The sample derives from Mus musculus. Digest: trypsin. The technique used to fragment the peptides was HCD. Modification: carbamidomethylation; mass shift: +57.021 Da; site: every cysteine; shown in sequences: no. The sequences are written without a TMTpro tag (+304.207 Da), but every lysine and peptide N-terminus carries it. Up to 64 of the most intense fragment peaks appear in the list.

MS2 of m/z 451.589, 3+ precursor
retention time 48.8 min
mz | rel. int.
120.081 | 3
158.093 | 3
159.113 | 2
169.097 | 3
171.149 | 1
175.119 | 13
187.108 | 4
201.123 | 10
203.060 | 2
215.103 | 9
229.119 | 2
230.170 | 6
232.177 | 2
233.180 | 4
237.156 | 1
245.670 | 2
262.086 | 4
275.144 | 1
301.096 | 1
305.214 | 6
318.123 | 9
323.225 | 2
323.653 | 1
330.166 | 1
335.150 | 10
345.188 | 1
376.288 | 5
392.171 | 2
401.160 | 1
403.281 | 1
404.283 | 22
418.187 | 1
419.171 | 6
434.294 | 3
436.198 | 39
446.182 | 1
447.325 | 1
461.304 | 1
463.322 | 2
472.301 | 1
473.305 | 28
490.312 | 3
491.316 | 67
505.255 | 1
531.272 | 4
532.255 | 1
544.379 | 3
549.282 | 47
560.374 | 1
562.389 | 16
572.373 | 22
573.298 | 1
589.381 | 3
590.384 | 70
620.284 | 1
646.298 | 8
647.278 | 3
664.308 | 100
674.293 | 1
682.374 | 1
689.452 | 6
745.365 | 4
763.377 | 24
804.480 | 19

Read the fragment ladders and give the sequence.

From precursor m/z 451.589 and charge 3+, the neutral mass comes to 1351.745 Da.

The y-ion series, read from the C-terminus, with a start of 19.018 (water plus a proton):
y1 175.119: +156.101 = R
y2 335.150: +160.031 = C(+57.02)
y3 436.198: +101.048 = T
y4 549.282: +113.084 = L/I
y5 664.308: +115.026 = D
y6 763.377: +99.069 = V
Intact peptide (MH+) less the final y ion: 589.38 = an unassigned stretch

Beginning at a proton (1.007), read the b ions from the N-terminus:
b1 404.283: +403.276 = V with the terminal +304.21
b2 491.316: +87.033 = S
b3 590.384: +99.068 = V
b4 689.452: +99.068 = V
b5 804.480: +115.028 = D

The matching sequence is VSVVDLTCR, which has a calculated mass of 1351.745 Da. The ladders do not distinguish L from I.

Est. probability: 99%
Assigned peaks: 158.093 y1-NH3 | 159.113 internal-SV-CO | 169.097 internal-SV-H2O | 175.119 y1 | 187.108 internal-SV | 201.123 internal-DL-CO | 215.103 internal-VD | 229.119 internal-DL | 262.086 internal-TC | 275.144 y4++ | 305.214 tag ion | 318.123 y2-NH3 | 323.653 y5-H2O++ | 330.166 internal-DLT | 335.150 y2 | 376.288 a1 | 404.283 b1 | 418.187 y3-H2O | 419.171 y3-NH3 | 436.198 y3 | 463.322 a2 | 473.305 b2-H2O | 491.316 b2 | 531.272 y4-H2O | 532.255 y4-NH3 | 549.282 y4 | 562.389 a3 | 572.373 b3-H2O | 590.384 b3 | 646.298 y5-H2O | 647.278 y5-NH3 | 664.308 y5 | 689.452 b4 | 745.365 y6-H2O | 763.377 y6 | 804.480 b5